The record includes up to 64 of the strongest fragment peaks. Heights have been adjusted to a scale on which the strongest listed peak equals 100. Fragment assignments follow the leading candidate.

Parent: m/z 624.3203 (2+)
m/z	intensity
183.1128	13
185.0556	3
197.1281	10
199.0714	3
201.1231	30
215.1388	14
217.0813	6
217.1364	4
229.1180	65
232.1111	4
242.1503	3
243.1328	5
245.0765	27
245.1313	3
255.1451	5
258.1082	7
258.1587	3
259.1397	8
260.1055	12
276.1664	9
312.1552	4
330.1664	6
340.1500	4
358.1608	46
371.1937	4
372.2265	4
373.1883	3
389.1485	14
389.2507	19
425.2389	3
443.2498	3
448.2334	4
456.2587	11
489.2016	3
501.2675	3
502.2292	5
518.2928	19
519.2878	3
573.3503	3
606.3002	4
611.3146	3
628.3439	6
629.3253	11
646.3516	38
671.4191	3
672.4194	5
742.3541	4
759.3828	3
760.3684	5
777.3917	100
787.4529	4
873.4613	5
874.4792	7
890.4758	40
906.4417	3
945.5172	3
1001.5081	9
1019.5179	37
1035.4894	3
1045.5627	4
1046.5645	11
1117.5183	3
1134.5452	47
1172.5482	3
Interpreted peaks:
197.1281: int(LT-H2O)
201.1231: a_2
215.1388: int(LT)
217.0813: int(DE-CO)
217.1364: int(IM-CO)
229.1180: b_2
232.1111: int(MQ-CO)
243.1328: int(EI)
245.0765: int(DE)
245.1313: int(IM)
258.1082: int(QE)
258.1587: y_2-H2O
259.1397: y_2-NH3
260.1055: int(MQ)
276.1664: y_2
330.1664: a_3
340.1500: b_3-H2O
358.1608: b_3
371.1937: int(QEL)
372.2265: y_3-NH3
373.1883: int(IMQ)
389.1485: int(MQE)
389.2507: y_3
489.2016: int(DEIM)
501.2675: y_4-NH3
502.2292: int(EIMQ)
518.2928: y_4
628.3439: y_5-H2O
629.3253: y_5-NH3
646.3516: y_5
759.3828: y_6-H2O
760.3684: y_6-NH3
777.3917: y_6
890.4758: y_7
1001.5081: y_8-H2O
1019.5179: y_8
1117.5183: y_9-NH3
1134.5452: y_9
Potential peptides:
* IDEIMQELTR (99%)
Mods: none | Theoretical neutral mass: 1246.6227 Da | Matched intensity: 84% | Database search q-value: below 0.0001 | Organism: Leishmania mexicana | Order not fixed by the main ion series: T9-R10

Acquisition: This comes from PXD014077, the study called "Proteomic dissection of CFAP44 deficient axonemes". Sample: Leishmania mexicana MHOM/GT/2001/U1103. Sample conditions: strain: MHOM/GT/2001/U1103 Cas9 T7; material: flagellar skeletons (axonemes) of promastigotes; genotype: parental (Cas9 T7); extract: detergent- and salt-insoluble flagellar skeleton fraction. Enzymatic digestion was performed using trypsin. Measured on Q Exactive (HCD).